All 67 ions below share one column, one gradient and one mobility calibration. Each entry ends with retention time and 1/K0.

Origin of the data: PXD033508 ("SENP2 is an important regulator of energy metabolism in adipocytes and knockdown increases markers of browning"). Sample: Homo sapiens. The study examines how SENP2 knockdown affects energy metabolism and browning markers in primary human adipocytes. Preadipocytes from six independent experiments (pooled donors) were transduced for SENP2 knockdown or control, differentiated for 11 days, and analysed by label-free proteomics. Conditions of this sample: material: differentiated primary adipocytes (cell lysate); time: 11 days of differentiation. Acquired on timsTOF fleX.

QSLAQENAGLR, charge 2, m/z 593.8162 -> 1/K0 0.883, RT 7.9 min
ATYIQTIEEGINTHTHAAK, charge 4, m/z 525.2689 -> 1/K0 0.769, RT 43.9 min
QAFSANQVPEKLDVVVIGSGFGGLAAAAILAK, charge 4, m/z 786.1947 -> 1/K0 1.097, RT 79.6 min
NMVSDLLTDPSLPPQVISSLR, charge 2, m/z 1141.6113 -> 1/K0 1.245, RT 79.2 min
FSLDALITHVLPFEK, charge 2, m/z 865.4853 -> 1/K0 1.141, RT 79.6 min
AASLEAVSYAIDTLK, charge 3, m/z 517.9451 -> 1/K0 0.806, RT 63.5 min
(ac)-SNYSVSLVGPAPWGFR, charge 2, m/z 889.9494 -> 1/K0 1.113, RT 74.4 min
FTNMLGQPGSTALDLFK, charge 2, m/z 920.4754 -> 1/K0 1.105, RT 68.5 min
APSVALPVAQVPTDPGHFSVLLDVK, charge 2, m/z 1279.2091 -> 1/K0 1.347, RT 66.2 min
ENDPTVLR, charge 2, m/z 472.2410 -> 1/K0 0.785, RT 6.8 min
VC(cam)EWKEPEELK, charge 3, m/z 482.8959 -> 1/K0 0.781, RT 19.8 min
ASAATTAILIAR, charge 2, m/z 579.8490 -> 1/K0 0.934, RT 29.3 min
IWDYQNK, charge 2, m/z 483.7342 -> 1/K0 0.804, RT 15.3 min
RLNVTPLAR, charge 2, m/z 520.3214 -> 1/K0 0.841, RT 11.7 min
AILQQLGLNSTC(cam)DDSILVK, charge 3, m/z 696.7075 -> 1/K0 0.932, RT 56.9 min
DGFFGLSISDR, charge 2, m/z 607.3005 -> 1/K0 0.896, RT 59.1 min
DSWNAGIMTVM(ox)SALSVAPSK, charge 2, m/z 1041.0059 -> 1/K0 1.170, RT 66.3 min
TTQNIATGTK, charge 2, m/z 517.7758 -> 1/K0 0.805, RT 4.5 min
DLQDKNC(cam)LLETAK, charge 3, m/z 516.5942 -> 1/K0 0.769, RT 18.8 min
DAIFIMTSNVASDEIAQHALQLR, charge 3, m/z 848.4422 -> 1/K0 1.052, RT 75.0 min
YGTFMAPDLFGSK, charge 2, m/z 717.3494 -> 1/K0 0.961, RT 56.4 min
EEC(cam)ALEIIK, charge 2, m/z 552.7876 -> 1/K0 0.875, RT 31.9 min
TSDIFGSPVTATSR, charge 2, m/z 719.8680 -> 1/K0 0.959, RT 29.7 min
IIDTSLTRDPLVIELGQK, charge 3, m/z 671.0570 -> 1/K0 0.861, RT 51.8 min
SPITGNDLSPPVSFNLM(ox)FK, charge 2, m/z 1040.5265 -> 1/K0 1.175, RT 61.4 min
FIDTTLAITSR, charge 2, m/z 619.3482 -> 1/K0 0.906, RT 36.0 min
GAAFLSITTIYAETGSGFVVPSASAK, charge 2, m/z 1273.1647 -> 1/K0 1.317, RT 78.1 min
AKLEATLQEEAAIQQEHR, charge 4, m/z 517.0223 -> 1/K0 0.800, RT 24.6 min
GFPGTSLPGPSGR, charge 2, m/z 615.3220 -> 1/K0 0.885, RT 27.0 min
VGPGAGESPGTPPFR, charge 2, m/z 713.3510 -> 1/K0 0.946, RT 19.8 min
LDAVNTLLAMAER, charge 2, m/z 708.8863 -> 1/K0 0.944, RT 74.5 min
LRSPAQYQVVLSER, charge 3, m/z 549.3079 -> 1/K0 0.831, RT 26.7 min
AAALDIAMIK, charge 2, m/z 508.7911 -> 1/K0 0.816, RT 40.4 min
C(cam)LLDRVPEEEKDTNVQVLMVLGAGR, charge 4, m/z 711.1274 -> 1/K0 0.928, RT 57.4 min
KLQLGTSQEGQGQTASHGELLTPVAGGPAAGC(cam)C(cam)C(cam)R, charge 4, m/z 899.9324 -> 1/K0 1.105, RT 26.9 min
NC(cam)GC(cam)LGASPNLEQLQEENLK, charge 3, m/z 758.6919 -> 1/K0 0.901, RT 38.8 min
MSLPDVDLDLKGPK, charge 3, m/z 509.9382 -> 1/K0 0.803, RT 44.7 min
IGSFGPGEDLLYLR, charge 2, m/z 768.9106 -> 1/K0 1.011, RT 61.0 min
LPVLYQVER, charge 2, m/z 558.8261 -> 1/K0 0.867, RT 34.9 min
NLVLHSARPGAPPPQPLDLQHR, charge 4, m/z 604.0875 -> 1/K0 0.897, RT 22.3 min
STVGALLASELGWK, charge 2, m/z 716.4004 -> 1/K0 0.963, RT 74.0 min
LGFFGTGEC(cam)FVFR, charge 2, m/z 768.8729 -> 1/K0 0.983, RT 72.7 min
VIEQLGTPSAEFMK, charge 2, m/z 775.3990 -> 1/K0 1.008, RT 38.4 min
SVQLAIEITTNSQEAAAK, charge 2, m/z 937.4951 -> 1/K0 1.161, RT 41.0 min
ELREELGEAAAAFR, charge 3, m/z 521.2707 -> 1/K0 0.802, RT 42.8 min
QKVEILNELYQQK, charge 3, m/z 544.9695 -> 1/K0 0.796, RT 36.2 min
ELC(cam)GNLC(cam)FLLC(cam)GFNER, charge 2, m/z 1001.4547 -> 1/K0 1.116, RT 77.3 min
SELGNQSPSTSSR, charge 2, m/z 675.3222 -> 1/K0 0.886, RT 5.2 min
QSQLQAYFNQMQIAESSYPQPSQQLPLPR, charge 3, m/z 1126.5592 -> 1/K0 1.064, RT 71.0 min
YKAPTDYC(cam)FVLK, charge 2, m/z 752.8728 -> 1/K0 1.003, RT 35.2 min
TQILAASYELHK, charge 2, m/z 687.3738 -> 1/K0 0.978, RT 24.1 min
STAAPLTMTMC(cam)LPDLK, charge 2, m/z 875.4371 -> 1/K0 1.071, RT 58.4 min
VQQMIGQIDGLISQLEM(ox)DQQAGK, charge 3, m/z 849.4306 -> 1/K0 1.019, RT 79.6 min
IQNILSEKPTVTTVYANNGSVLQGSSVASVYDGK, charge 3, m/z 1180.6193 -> 1/K0 1.093, RT 48.5 min
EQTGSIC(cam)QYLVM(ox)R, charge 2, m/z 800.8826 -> 1/K0 1.053, RT 36.0 min
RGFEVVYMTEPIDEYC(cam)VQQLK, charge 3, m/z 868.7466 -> 1/K0 0.953, RT 55.3 min
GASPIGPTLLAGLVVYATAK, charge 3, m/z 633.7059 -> 1/K0 0.904, RT 80.3 min
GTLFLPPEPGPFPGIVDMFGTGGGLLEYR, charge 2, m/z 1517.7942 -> 1/K0 1.414, RT 80.6 min
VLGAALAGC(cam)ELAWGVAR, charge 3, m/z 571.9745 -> 1/K0 0.845, RT 58.9 min
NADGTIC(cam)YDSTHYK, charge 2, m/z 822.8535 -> 1/K0 1.025, RT 10.6 min
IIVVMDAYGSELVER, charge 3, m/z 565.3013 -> 1/K0 0.848, RT 51.9 min
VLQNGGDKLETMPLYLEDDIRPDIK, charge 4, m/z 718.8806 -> 1/K0 0.938, RT 54.1 min
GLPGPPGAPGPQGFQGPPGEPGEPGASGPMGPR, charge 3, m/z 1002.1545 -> 1/K0 0.962, RT 41.5 min
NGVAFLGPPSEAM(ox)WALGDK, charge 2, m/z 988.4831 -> 1/K0 1.126, RT 57.6 min
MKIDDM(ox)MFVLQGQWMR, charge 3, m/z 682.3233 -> 1/K0 0.833, RT 70.1 min
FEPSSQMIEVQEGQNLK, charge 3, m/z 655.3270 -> 1/K0 0.897, RT 34.2 min
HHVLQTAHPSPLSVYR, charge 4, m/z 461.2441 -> 1/K0 0.803, RT 12.6 min